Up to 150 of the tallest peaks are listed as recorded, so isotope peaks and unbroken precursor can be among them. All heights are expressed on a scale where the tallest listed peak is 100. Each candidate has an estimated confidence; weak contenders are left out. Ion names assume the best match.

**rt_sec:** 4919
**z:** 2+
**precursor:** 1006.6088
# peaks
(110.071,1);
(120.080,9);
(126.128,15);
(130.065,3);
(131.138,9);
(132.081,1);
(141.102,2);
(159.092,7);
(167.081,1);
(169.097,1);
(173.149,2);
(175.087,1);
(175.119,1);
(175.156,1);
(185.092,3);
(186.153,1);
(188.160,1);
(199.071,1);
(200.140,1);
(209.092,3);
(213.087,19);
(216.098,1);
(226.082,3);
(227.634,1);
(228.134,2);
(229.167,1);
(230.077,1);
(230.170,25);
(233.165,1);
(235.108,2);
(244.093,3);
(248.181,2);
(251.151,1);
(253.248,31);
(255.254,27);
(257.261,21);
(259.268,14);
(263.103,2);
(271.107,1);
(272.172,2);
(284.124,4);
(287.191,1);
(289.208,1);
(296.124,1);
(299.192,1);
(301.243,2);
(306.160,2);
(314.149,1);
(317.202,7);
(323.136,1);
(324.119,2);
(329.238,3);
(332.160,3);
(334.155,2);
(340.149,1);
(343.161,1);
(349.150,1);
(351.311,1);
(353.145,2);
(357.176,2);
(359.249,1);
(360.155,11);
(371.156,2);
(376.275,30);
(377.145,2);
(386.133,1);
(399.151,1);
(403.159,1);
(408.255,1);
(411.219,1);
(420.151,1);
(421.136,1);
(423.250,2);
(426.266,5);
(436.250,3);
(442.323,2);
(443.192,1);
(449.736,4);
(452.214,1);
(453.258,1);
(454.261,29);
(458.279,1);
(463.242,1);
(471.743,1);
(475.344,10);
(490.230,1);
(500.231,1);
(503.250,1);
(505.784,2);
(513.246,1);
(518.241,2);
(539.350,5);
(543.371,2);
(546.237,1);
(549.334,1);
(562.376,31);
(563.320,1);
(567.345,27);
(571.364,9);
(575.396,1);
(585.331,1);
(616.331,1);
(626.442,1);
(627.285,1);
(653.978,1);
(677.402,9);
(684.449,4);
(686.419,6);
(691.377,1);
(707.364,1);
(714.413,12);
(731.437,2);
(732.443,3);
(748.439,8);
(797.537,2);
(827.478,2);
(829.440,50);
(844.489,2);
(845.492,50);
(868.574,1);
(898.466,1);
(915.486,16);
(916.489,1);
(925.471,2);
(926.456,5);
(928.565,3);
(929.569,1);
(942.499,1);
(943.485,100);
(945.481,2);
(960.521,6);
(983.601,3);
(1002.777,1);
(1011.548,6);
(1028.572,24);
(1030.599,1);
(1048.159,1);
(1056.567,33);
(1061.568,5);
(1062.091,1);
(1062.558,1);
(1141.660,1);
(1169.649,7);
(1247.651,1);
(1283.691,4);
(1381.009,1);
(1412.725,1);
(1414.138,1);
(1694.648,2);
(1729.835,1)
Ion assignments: [(376.275, "y1 +K[+229.1629]"), (475.344, "y2 +V"), (732.443, "y5 +GEA"), (928.565, "y7 +PV"), (329.238, "b1 +[+229.1629]-V"), (442.323, "b2 +I"), (571.364, "b3 +E"), (684.449, "b4 +I"), (797.537, "b5 +L"), (868.574, "b6 +A"), (983.601, "b7 +D"), (359.249, "y1-NH3"), (301.243, "a1"), (543.371, "a3"), (230.170, "intact tag"), (126.128, "tag reporter"), (131.138, "tag reporter"), (929.569, "y7+i")]
Shortlist:
  [+229.1629]-VIEILADTPVGEAVK[+229.1629] - fairly confident, 90%
Mods: a TMT 6/10/11-plex tag on the N-terminus and a TMT 6/10/11-plex tag on K15; Molecular formula: C86[13C]8H160N18[15N]2O27; Mass error: +3.0 ppm; Share of listed intensity explained: 14%; Cleavages seen: 11 of 14; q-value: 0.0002; Source protein: SNF1- protein kinase regulatory subunit gamma-1-like (KIW84_023623, A0A9D5BC72)
Probably mixed in: [+229.1629]-SHLFDNIINEPDFWTDPADSVK[+229.1629], charge 3, m/z 1006.85; its peaks: b2 454.261, y3 562.376, b3 567.345, y4 677.402, b4 714.413, y5 748.439, b5 829.440, y6 845.492, b6 943.485, y7 960.521, b7 1056.567, y8 1061.568, b8 1169.649, y9 1247.651, b9 1283.691

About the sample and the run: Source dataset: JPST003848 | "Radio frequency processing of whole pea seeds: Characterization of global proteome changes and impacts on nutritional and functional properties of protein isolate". The biological material was derived from Lathyrus oleraceus subsp. oleraceus. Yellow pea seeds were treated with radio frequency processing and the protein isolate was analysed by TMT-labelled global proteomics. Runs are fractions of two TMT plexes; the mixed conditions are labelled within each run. Experimental condition: material: seed protein isolate. For digestion, trypsin was used. Source instrument: Q Exactive.